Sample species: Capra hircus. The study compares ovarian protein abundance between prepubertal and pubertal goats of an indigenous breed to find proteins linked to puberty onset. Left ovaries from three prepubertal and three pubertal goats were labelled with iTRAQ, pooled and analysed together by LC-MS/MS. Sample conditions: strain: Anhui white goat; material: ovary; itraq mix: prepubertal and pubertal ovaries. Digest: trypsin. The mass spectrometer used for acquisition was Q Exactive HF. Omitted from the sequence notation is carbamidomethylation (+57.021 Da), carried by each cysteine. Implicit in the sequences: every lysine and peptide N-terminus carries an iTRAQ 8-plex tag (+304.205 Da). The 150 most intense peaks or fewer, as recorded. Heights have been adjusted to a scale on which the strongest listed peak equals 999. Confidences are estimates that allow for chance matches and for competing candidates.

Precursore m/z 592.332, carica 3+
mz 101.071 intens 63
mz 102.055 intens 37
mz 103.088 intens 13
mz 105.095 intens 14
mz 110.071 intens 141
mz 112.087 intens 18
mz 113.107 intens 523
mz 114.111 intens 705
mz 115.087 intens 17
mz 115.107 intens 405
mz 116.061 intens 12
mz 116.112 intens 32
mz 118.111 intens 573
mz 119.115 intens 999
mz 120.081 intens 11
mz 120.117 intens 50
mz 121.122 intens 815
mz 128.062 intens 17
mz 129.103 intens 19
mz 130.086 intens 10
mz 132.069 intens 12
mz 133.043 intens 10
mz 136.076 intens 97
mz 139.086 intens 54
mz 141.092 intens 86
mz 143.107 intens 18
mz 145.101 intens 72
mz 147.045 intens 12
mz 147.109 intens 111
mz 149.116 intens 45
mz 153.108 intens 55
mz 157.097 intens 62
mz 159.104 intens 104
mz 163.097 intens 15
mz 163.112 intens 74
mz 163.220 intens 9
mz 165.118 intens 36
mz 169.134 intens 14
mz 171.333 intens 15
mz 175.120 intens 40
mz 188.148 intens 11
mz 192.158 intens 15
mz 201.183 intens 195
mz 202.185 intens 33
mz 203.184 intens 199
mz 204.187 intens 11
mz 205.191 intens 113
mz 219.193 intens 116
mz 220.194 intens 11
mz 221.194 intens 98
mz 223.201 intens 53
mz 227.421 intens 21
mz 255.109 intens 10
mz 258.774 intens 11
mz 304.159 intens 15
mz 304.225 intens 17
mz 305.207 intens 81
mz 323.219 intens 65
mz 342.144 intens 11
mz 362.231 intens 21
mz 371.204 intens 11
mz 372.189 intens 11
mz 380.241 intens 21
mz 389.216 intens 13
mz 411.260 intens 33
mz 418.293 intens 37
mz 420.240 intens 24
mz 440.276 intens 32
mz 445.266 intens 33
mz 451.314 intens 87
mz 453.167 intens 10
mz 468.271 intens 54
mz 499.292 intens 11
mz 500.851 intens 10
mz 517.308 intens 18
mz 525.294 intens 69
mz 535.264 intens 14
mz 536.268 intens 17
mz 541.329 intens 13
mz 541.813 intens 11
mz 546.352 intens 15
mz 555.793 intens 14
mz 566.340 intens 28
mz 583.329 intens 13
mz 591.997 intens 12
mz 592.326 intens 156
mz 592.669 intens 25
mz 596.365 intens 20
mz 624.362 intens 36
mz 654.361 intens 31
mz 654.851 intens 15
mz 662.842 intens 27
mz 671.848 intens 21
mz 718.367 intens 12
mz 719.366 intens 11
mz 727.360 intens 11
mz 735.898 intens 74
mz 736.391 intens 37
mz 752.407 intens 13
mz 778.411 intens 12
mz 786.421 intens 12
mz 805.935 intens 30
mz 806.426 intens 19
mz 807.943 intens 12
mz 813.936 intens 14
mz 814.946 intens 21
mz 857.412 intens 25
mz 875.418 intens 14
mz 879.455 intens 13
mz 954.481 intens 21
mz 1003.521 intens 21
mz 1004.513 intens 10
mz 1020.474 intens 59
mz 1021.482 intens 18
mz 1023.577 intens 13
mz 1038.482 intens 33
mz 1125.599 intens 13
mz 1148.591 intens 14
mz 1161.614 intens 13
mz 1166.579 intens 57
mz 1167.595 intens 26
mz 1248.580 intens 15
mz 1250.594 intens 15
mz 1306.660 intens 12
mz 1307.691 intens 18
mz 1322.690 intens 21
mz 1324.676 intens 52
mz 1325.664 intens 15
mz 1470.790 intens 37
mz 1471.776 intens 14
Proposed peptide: YGVQSDRVDK
Confidence: 0.99
Formula: C63[13C]14H127N21[15N]2O24; Calculated mass: 1773.9835 Da; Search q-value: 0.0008; Neutral mass: 1773.974 Da; Residues the ladder does not order: S5-D6
Assignments: 119.115 tag reporter, 121.122 tag reporter, 114.111 tag reporter, 118.111 tag reporter, 113.107 tag reporter, 115.107 tag reporter, 136.076 imm Y, 451.314 y1, 525.294 b2, 101.071 imm Q, 468.271 b1, 1324.676 b9, 120.117 tag reporter, 624.362 b3, 411.260 y4++, 116.112 tag reporter, 440.276 a1, 654.361 y9++, 566.340 y2, 662.842 b9++, 954.481 b6, 596.365 a3, 112.087 imm R-NH3, 555.793 b7++, 1023.577 y6, 1306.660 b9-H2O